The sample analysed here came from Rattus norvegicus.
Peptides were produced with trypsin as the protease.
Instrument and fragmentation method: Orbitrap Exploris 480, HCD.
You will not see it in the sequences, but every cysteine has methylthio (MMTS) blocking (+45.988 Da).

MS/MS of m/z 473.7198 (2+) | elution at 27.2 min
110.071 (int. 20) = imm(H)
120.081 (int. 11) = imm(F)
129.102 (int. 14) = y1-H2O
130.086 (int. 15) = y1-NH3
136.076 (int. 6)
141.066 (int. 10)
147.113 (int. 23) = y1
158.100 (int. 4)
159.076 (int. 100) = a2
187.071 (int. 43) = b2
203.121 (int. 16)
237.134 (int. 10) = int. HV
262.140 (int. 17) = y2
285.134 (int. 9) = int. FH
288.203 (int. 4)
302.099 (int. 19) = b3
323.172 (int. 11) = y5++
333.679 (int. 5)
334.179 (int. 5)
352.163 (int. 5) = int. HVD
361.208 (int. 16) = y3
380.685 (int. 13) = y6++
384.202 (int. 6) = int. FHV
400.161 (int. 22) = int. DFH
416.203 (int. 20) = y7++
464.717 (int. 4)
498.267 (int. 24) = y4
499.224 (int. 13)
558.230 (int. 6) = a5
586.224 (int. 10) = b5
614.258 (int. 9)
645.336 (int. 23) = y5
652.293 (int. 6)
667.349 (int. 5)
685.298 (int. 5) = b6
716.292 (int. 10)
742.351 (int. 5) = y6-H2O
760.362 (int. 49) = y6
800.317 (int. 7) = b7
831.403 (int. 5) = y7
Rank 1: DADFHVDK (prob. 99%)
Modified residues: none; Formula: C41H59N11O15; Cleavages seen: 7 of 7; Precursor neutral mass: 945.425 Da; Order taken from the database: none